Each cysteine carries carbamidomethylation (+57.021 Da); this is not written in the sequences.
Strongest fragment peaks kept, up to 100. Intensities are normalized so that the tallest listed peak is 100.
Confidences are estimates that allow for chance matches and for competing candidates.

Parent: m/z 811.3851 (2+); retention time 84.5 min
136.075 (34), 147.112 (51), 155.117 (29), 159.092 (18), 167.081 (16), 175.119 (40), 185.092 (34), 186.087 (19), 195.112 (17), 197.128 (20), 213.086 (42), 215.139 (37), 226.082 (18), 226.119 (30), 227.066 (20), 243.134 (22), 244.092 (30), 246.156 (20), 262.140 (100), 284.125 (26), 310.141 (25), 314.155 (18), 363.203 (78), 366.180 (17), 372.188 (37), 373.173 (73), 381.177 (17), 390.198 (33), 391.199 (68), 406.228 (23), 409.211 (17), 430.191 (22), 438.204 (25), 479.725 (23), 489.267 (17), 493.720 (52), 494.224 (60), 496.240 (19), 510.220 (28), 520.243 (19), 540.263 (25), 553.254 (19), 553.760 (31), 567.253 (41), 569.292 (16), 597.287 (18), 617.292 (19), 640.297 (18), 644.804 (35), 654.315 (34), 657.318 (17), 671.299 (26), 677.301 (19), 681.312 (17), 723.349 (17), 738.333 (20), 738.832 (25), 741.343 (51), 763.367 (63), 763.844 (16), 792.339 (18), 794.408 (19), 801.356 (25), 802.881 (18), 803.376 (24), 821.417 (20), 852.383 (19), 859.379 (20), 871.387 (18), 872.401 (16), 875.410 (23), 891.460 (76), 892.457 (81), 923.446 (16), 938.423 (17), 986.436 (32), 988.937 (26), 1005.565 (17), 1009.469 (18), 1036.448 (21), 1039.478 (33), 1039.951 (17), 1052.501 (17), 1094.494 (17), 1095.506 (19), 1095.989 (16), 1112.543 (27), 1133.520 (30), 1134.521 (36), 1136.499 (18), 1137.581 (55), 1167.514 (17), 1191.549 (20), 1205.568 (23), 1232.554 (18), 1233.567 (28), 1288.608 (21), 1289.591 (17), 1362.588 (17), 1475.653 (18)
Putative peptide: PPDAEGPHGQFVQDK
Confidence: 99%
Formula: C71H104N20O24
Calculated monoisotopic mass: 1620.7532 Da
Error: +1.5 ppm
Cleavages seen: 10 of 14
Termini: one end was not made by the enzyme
Order not fixed by the main ion series: G6-H8, G9-Q10
Peak labels: 147.11 [y1]; 262.14 [y2]; 390.20 [y3]; 489.27 [y4]; 821.42 [y7]; 1112.54 [y10]; 195.11 [b2]; 310.14 [b3]; 381.18 [b4]; 510.22 [b5]; 801.36 [b8]; 986.44 [b10]; 493.72 [b10^2]; 567.25 [b11^2]; 1232.55 [b12]; 1475.65 [b14]; 738.33 [b14^2]; 372.19 [y3-H2O]; 373.17 [y3-NH3]; 802.88 [precursor-NH3^2]; 284.13 [int. PDA]; 494.22 [b10^2 13C]; 738.83 [b14^2 13C]; 803.38 [precursor-NH3^2 13C]

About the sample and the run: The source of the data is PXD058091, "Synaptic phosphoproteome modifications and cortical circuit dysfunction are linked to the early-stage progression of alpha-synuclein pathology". This one is from Mus musculus. Sample details: strain: C57; material: sensorimotor cortex homogenate; treatment: alpha-synuclein preformed fibrils; time: 3 months post-injection; extract: phosphopeptide enrichment (PolyMAC). The protease here was trypsin. Mass spectrometer Orbitrap Fusion Lumos, fragmentation HCD.